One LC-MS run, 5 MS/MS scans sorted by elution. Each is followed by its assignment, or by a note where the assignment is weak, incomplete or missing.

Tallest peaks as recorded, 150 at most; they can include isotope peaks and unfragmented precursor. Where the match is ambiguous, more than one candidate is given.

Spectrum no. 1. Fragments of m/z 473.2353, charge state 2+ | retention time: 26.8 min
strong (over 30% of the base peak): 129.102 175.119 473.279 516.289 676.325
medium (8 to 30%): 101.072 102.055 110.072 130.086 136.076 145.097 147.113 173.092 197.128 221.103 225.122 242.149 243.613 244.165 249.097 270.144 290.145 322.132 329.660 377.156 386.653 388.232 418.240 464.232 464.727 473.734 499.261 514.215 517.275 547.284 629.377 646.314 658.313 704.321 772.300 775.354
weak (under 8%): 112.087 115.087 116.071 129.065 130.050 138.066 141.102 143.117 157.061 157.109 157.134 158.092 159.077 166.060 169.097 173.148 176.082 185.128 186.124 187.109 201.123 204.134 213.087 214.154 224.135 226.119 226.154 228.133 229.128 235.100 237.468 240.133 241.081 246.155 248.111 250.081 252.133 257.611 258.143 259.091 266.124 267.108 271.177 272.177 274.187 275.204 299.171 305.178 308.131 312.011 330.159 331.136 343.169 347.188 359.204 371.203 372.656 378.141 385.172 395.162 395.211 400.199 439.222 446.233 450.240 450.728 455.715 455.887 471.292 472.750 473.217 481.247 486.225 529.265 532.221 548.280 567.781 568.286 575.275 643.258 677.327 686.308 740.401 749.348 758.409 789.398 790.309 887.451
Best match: not identified

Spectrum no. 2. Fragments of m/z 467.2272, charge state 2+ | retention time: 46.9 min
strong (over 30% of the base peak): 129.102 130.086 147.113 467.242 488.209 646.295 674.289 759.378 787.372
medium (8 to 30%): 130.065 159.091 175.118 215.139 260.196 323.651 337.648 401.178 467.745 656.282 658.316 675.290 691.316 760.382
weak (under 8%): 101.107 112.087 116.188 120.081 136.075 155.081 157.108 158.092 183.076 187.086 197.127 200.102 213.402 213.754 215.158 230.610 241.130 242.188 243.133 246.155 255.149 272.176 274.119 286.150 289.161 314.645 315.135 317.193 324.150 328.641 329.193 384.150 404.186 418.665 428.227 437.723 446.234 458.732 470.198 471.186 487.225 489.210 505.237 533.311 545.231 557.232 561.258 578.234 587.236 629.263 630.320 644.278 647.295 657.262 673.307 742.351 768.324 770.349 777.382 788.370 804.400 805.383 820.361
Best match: LELC[Propionamide]DNR - 90%
Source protein: Cytochrome b-c1 complex subunit 6, mitochondrial (Uqcrh, P99028); Protein positions: 48-54; Taxon: Mus musculus
Explained peaks: 175.118 is y1, 289.161 is y2, 404.186 is y3, 578.234 is y4, 691.316 is y5, 820.361 is y6, 243.133 is b2, 157.108 is y1-H2O, 158.092 is y1-NH3, 673.307 is y5-H2O, 674.289 is y5-NH3, 337.648 is y5-NH3++, 215.139 is a2, 112.087 is Imm-R-NH3, 675.290 is y5-NH3 isotope

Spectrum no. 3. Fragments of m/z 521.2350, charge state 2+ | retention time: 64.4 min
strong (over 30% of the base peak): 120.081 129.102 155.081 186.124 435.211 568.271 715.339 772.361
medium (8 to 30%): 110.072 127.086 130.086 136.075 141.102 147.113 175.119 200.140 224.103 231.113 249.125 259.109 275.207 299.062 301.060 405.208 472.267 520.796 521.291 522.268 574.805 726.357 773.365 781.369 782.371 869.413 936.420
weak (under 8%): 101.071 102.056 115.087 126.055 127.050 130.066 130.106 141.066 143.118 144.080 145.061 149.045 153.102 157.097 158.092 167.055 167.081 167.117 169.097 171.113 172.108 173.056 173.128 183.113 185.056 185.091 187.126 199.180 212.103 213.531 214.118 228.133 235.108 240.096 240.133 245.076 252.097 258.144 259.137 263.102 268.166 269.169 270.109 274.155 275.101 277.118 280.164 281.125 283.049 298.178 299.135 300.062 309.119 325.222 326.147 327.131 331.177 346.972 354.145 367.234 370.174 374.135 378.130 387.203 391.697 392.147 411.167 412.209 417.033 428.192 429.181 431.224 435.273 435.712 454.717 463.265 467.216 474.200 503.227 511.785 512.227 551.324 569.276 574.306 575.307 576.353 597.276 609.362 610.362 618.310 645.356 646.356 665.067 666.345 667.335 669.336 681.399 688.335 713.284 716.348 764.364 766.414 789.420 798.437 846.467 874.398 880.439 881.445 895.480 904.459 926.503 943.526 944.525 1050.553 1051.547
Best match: DGPGFYTT[Formyl]R - 45%; alternatively DGPGFYT[Formyl]TR - 45%
Source protein: Trifunctional enzyme subunit alpha, mitochondrial (Hadha, Q8BMS1); Protein positions: 541-549; Taxon: Mus musculus
Explained peaks, taking the likeliest candidate: 175.119 is y1, 405.208 is y3, 568.271 is y4, 715.339 is y5, 772.361 is y6, 869.413 is y7, 435.211 is y7++, 173.056 is b2, 270.109 is b3, 327.131 is b4, 474.200 is b5, 158.092 is y1-NH3, 387.203 is y3-H2O, 454.717 is y8-H2O++, 252.097 is b3-H2O, 309.119 is b4-H2O, 145.061 is a2, 299.135 is a4, 512.227 is p-H2O++, 212.103 is int(GPG), 120.081 is Imm-F, 136.075 is Imm-Y, 435.712 is y7++ isotope, 569.276 is y4 isotope, 716.348 is y5 isotope, 773.365 is y6 isotope

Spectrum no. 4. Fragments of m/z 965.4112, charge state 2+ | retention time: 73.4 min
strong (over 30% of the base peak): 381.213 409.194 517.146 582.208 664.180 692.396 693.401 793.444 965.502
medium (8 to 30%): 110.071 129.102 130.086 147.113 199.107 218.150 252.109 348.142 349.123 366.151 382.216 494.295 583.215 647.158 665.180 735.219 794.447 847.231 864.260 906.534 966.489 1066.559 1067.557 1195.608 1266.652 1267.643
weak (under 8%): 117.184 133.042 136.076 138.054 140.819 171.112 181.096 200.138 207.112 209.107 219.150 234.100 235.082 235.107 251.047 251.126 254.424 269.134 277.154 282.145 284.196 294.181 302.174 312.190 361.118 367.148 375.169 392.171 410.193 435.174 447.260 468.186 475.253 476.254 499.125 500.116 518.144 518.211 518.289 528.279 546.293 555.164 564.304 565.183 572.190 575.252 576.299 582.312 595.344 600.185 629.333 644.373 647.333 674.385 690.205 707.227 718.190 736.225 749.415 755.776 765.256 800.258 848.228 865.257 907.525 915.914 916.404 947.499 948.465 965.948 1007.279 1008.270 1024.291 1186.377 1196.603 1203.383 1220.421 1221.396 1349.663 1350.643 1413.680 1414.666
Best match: HNNC[Trioxidation]M[Oxidation]AEC[Carbamidomethyl]LTPTIYAK - 90%
Source protein: Creatine kinase S-type, mitochondrial (Ckmt2, Q6P8J7); Protein positions: 60-75; Taxon: Mus musculus
Explained peaks: 147.113 is y1, 218.150 is y2, 381.213 is y3, 494.295 is y4, 595.344 is y5, 692.396 is y6, 793.444 is y7, 906.534 is y8, 1066.559 is y9, 1195.608 is y10, 1413.680 is y12, 252.109 is b2, 366.151 is b3, 517.146 is b4, 664.180 is b5, 735.219 is b6, 864.260 is b7, 1024.291 is b8, 129.102 is y1-H2O, 130.086 is y1-NH3, 200.138 is y2-H2O, 674.385 is y6-H2O, 234.100 is b2-H2O, 235.082 is b2-NH3, 348.142 is b3-H2O, 349.123 is b3-NH3, 500.116 is b4-NH3, 600.185 is b5-CH4SO, 647.158 is b5-NH3, 718.190 is b6-NH3, 800.258 is b7-CH4SO, 847.231 is b7-NH3, 1220.421 is b10-H2O, 1221.396 is b10-NH3, 707.227 is a6, 171.112 is int(TP-CO), 181.096 is int(TP-H2O), 199.107 is int(TP), 207.112 is int(YA-CO), 235.107 is int(YA), 277.154 is int(IY), 294.181 is int(LTP-H2O), 312.190 is int(LTP), 361.118 is int(AEC[Carbamidomethyl]), 375.169 is int(C[Carbamidomethyl]LT), 475.253 is int(PTIY), 546.293 is int(PTIYA), 110.071 is Imm-H, 133.042 is Imm-C(cam), 136.076 is Imm-Y, 219.150 is y2 isotope, 382.216 is y3 isotope, 476.254 is int(PTIY) isotope, 518.144 is b4 isotope, 665.180 is b5 isotope, 693.401 is y6 isotope, 736.225 is b6 isotope, 794.447 is y7 isotope, 848.228 is b7-NH3 isotope, 865.257 is b7 isotope, 1067.557 is y9 isotope, 1196.603 is y10 isotope

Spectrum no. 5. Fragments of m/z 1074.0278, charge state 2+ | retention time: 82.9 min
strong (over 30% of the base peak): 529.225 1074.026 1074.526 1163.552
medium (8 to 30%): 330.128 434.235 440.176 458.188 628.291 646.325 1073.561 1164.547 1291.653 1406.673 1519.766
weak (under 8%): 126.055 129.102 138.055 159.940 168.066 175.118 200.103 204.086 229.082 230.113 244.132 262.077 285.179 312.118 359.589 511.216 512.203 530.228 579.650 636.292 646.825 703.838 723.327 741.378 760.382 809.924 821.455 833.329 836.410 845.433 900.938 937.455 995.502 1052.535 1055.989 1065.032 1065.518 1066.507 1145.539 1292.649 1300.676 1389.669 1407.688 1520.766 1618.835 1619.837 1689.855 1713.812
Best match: [Formyl]-EATQAVLDKPETLSSDASTR - 90%
Source protein: Very long-chain specific acyl-CoA dehydrogenase, mitochondrial (Acadvl, P50544); Protein positions: 44-63; Taxon: Mus musculus
Explained peaks: 175.118 is y1, 434.235 is y4, 636.292 is y6, 723.327 is y7, 836.410 is y8, 937.455 is y9, 1066.507 is y10, 1163.552 is y11, 1291.653 is y12, 646.325 is y12++, 1406.673 is y13, 703.838 is y13++, 1519.766 is y14, 760.382 is y14++, 1618.835 is y15, 809.924 is y15++, 1689.855 is y16, 845.433 is y16++, 995.502 is y19++, 229.082 is b2, 330.128 is b3, 458.188 is b4, 529.225 is b5, 628.291 is b6, 741.378 is b7, 1713.812 is b16, 1145.539 is y11-H2O, 900.938 is y17-NH3++, 312.118 is b3-H2O, 440.176 is b4-H2O, 511.216 is b5-H2O, 512.203 is b5-NH3, 1065.032 is p-H2O++, 1065.518 is p-NH3++, 1074.026 is p++, 200.103 is int(QA), 230.113 is int(TQ), 530.228 is b5 isotope, 646.825 is y12++ isotope, 1074.526 is p++ isotope, 1164.547 is y11 isotope, 1292.649 is y12 isotope, 1407.688 is y13 isotope, 1520.766 is y14 isotope, 1619.837 is y15 isotope

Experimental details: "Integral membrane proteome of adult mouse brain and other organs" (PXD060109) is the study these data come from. Taxonomy: Mus musculus. Sample details: genotype: wild type; material: heart; extract: integral membrane fraction (carbonate-extracted); time: adult. The protease here was trypsin.